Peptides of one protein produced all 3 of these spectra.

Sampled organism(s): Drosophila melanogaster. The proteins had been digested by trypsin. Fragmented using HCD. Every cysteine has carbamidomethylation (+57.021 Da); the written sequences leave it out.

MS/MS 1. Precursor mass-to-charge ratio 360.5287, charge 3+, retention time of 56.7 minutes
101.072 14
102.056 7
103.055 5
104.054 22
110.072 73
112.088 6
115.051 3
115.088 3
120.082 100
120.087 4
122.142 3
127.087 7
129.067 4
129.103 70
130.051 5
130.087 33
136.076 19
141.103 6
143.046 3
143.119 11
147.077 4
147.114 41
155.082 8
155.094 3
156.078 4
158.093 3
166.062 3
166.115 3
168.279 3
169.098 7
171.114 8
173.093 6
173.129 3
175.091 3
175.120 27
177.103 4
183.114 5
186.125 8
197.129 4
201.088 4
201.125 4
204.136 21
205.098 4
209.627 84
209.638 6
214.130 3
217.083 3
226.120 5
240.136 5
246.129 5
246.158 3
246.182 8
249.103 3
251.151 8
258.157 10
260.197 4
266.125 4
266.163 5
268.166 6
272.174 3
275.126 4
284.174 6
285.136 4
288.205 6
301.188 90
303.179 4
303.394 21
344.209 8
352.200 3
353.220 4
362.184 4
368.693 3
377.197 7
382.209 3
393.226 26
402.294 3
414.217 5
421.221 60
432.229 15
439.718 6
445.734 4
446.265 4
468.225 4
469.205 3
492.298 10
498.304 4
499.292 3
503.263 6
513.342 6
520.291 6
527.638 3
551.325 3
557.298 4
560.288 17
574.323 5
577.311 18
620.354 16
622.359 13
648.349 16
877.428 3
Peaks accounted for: y_1 = 147.114, y_2 = 204.136, y_3 = 301.188, y_4 = 432.229, y_5 = 503.263, y_6 = 560.288, b_2 = 258.157, b_3 = 421.221, b_4 = 520.291, b_5 = 577.311, b_6 = 648.349, y_1-18 = 129.103, y_1-17 = 130.087, y_2-18 = 186.125, y_4-18 = 414.217, a_3 = 393.226, a_4 = 492.298, a_6 = 620.354, immonium M = 104.054, immonium R-17 = 112.088, immonium Y = 136.076
Best candidate: RTYVGAMPGK (high, 99%)

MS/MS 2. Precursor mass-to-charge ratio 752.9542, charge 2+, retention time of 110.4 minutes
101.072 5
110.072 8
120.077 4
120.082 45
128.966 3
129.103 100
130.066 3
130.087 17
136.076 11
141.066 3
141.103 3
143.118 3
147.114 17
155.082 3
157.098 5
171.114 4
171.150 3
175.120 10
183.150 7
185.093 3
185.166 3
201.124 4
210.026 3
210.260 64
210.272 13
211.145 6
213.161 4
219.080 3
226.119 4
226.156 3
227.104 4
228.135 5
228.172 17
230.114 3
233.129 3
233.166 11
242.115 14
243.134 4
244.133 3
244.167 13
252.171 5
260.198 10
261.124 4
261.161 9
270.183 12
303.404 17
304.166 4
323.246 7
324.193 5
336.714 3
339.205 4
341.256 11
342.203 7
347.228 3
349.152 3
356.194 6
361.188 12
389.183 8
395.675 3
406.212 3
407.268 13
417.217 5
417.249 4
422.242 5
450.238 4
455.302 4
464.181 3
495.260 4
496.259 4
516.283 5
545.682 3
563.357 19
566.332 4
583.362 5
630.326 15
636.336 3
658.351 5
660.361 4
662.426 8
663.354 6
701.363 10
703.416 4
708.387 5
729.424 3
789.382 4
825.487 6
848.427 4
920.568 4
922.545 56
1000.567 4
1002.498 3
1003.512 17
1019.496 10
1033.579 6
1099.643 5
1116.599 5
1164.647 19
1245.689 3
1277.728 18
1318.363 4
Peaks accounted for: y_1 = 147.114, y_2 = 260.198, y_3 = 407.268, y_5 = 563.357, y_6 = 662.426, y_7 = 825.487, y_8 = 922.545, y_10 = 1164.647, y_11 = 1277.728, y_12^2 = 703.416, b_2 = 228.172, b_3 = 341.256, b_4 = 455.302, b_5 = 583.362, b_7^2 = 422.242, y_1-18 = 129.103, y_1-17 = 130.087, y_9-17 = 1033.579, b_2-17 = 211.145, b_3-18 = 323.246, b_5-17 = 566.332, internal GVF = 304.166, internal LNQ = 356.194, internal QPY = 389.183, internal PYVG = 417.217, internal GVFL = 417.249, internal PYVGV = 516.283, internal PYVGVF = 663.354, immonium Q = 101.072, immonium F = 120.082, immonium Y = 136.076
Best candidate: VKLNQPYVGVFLK (high, 99%)

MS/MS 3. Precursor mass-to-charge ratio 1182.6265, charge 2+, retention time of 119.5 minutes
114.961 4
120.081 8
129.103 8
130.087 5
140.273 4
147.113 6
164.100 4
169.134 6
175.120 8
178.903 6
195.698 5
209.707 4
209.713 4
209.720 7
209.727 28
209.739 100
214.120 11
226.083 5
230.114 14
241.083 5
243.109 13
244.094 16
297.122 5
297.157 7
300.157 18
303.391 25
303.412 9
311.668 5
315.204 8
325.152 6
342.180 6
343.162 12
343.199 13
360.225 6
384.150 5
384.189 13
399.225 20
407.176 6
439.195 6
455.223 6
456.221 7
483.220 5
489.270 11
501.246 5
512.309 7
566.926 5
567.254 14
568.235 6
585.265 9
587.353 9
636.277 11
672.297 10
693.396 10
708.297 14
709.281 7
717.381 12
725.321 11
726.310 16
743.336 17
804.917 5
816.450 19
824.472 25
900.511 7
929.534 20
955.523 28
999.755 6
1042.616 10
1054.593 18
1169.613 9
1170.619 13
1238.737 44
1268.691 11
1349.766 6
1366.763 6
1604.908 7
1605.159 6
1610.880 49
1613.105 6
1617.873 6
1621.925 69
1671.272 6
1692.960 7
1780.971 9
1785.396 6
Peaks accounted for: y_1 = 147.113, y_3 = 360.225, y_4 = 489.270, y_6 = 717.381, y_7 = 816.450, y_8 = 929.534, y_9 = 1042.616, y_11 = 1238.737, y_15 = 1621.925, y_16 = 1692.960, b_2 = 244.094, b_3 = 343.162, b_5 = 585.265, b_6 = 672.297, b_7 = 743.336, y_1-18 = 129.103, y_1-17 = 130.087, y_3-17 = 343.199, y_12-17 = 1349.766, y_15-17 = 1604.908, b_2-18 = 226.083, b_3-18 = 325.152, b_4-18 = 439.195, b_5-18 = 567.254, b_5-17 = 568.235, b_7-18 = 725.321, b_7-17 = 726.310, internal AQP = 297.157, internal VNQ = 342.180, internal QSAP = 384.189, internal NVNQ = 456.221
Best candidate: ENVNQSAPSAQPVLIVEVENVK (high, 99%)

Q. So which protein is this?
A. Lon protease homolog, mitochondrial (Lon, Q7KUT2).

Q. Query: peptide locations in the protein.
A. VKLNQPYVGVFLK (127-139), ENVNQSAPSAQPVLIVEVENVK (299-320), RTYVGAMPGK (604-613).

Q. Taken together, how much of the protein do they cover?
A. covered=45; length=1024 residues; coverage=4%